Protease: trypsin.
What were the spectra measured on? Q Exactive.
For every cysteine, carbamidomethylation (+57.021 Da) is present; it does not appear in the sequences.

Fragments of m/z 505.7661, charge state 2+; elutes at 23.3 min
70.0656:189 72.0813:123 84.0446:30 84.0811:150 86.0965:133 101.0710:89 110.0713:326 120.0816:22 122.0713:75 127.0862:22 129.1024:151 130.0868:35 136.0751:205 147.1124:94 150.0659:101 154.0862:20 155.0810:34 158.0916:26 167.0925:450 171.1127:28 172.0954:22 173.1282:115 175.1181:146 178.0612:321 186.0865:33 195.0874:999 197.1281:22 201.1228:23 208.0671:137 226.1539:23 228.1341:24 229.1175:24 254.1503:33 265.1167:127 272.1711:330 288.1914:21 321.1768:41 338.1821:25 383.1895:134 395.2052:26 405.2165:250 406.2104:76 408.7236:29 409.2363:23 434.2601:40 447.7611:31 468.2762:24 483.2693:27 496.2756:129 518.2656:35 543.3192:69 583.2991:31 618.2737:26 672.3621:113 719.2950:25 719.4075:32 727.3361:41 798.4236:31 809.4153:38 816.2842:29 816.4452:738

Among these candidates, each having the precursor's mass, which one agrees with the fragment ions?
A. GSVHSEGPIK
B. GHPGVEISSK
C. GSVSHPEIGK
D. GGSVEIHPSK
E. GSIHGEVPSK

B = GHPGVEISSK. Matching b and y ions: 2 for A, 6 for B, 2 for C, 1 for D and 2 for E.

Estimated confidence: almost certain, 98%
Labelled peaks:
m/z 70.0656: imm P
m/z 72.0813: imm V
m/z 84.0446: imm E-H2O
m/z 84.0811: imm K-NH3
m/z 86.0965: imm L/I
m/z 110.0713: imm H
m/z 127.0862: internal PG-CO
m/z 129.1024: y1-H2O
m/z 130.0868: y1-NH3
m/z 147.1124: y1
m/z 155.0810: internal PG
m/z 167.0925: a2
m/z 173.1282: internal IS-CO
m/z 195.0874: b2
m/z 201.1228: internal IS
m/z 229.1175: internal VE
m/z 254.1503: internal PGV
m/z 321.1768: y3
m/z 383.1895: internal PGVE
m/z 408.7236: y8++
m/z 434.2601: y4
m/z 496.2756: internal PGVEI
m/z 816.4452: y8